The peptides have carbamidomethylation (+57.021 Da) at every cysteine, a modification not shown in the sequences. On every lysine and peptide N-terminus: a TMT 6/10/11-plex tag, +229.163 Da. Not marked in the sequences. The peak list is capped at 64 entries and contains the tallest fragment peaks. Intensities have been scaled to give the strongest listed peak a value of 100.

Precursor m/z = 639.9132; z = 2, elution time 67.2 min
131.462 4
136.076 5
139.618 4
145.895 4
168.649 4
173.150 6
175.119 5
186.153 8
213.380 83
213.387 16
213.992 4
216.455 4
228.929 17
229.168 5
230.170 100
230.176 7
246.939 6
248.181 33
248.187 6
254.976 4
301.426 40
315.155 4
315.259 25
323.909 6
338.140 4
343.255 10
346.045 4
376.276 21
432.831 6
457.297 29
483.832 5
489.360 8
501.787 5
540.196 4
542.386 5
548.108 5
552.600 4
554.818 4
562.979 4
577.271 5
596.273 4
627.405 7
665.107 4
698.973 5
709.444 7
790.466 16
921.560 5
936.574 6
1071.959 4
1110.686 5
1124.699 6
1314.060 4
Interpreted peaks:
| m/z | ion |
|---|---|
| 376.276 | y1 +K |
| 489.360 | y2 +I |
| 709.444 | y4 +GY |
| 936.574 | y6 +NI |
| 343.255 | b1 +L |
| 457.297 | b2 +N |
| 627.405 | b4 +IG |
| 790.466 | b5 +Y |
| 315.259 | a1 |
| 542.386 | a3 |
| 136.076 | immonium Y |
| 230.170 | tag ion |
Possible peptides:
* LNIGYIK [98%]
Mods: only the fixed ones | Chemical formula: C55[13C]8H105N11[15N]2O14 | Precursor mass error: +0.4 ppm | Backbone bonds with an ion: 6 of 6 | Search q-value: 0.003 | From protein: Plasminogen activator inhibitor 2, macrophage (Serpinb2, P12388)

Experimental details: The sample under study is from Mus musculus. Sample details: run type: fraction series; material: hippocampus; time: 12 months of age; extract: RIPA-insoluble fraction (8 M urea, 2% SDS); tmt mix: wild type and N40K transgenic; fraction: 35. The protein sample was treated with trypsin for digestion. The mass spectrometer used was Q Exactive HF, with HCD as the fragmentation method.